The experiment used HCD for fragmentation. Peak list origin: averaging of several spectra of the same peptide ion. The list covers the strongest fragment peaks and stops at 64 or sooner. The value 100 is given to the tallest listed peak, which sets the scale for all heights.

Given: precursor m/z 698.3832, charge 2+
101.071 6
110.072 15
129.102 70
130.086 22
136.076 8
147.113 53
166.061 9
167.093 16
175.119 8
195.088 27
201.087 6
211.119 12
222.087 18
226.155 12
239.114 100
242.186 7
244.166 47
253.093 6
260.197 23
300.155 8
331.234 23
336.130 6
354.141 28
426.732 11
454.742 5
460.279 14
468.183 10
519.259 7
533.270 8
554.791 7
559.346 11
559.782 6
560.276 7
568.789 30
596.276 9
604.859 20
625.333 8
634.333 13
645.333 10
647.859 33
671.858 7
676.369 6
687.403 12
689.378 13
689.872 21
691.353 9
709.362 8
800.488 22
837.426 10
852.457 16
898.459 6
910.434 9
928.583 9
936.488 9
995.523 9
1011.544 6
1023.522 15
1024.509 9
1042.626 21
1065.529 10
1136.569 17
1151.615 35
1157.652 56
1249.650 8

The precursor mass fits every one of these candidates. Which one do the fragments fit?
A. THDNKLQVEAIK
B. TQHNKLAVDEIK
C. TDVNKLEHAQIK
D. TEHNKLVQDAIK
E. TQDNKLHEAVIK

Choice A (THDNKLQVEAIK). The matched b and y ions number 24 for A, 7 for B, 7 for C, 10 for D and 10 for E.

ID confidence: 0.99
What each peak is: 101.07: immonium Q; 110.07: immonium H; 129.10: y1-H2O; 130.09: y1-NH3; 147.11: y1; 201.09: EA internal; 211.12: a2; 239.11: b2; 242.19: y2-H2O; 253.09: HD internal; 260.20: y2; 300.16: VEA internal; 331.23: y3; 336.13: b3-H2O; 354.14: b3; 460.28: y4; 468.18: b4; 533.27: b9²⁺; 559.35: y5; 559.78: b10-H2O²⁺; 560.28: b10-NH3²⁺; 568.79: b10²⁺; 596.28: b5; 625.33: b11²⁺; 647.86: y11²⁺; 687.40: y6; 689.38: precursor-H2O²⁺; 689.87: precursor-NH3²⁺; 691.35: b6-H2O; 709.36: b6; 800.49: y7; 837.43: b7; 928.58: y8; 936.49: b8; 1042.63: y9; 1065.53: b9; 1136.57: b10; 1157.65: y10; 1249.65: b11